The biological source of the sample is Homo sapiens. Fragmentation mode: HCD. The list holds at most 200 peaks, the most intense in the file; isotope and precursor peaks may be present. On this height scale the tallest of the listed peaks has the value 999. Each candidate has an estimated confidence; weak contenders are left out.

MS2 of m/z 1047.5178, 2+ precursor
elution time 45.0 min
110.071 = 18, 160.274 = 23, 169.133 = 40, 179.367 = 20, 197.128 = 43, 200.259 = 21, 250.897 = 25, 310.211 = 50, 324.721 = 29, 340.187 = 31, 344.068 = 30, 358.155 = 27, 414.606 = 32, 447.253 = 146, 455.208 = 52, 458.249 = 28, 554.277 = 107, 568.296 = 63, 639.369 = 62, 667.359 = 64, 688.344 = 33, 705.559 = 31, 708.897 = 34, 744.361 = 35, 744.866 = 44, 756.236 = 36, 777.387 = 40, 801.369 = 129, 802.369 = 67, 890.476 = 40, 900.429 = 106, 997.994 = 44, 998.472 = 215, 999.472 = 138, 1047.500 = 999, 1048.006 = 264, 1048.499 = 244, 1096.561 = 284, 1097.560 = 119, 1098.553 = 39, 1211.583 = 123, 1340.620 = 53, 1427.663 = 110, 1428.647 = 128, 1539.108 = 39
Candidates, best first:
* VPLEDLSEDPVVGHLGTSTE | 99%
Monoisotopic mass: 2093.0164 Da
Matched intensity: 45%
Bond coverage: 11 of 19
Protein: tRNA (guanine-N(7)-)-methyltransferase (METTL1, Q9UBP6)
Taxon: Homo sapiens
Order not shown by the fragments: E4-D5, P10-V11, H14-E20
Ion assignments:
* 744.361 = y7+
* 801.369 = y8+ +G
* 900.429 = y9+ +V
* 1096.561 = y11+ +PV
* 1211.583 = y12+ +D
* 1340.620 = y13+ +E
* 1427.663 = y14+ +S
* 997.994 = y19++
* 197.128 = b2+ +VP
* 310.211 = b3+ +L
* 554.277 = b5+ +ED
* 667.359 = b6+ +L
* 998.472 = b9+ +SED
* 169.133 = a2+
* 639.369 = a6+
* 340.187 = int. PLE
* 455.208 = int. PLED
* 568.296 = int. PLEDL
* 110.071 = imm H
* 802.369 = y8+ iso1
* 999.472 = b9+ iso1
* 1097.560 = y11+ iso1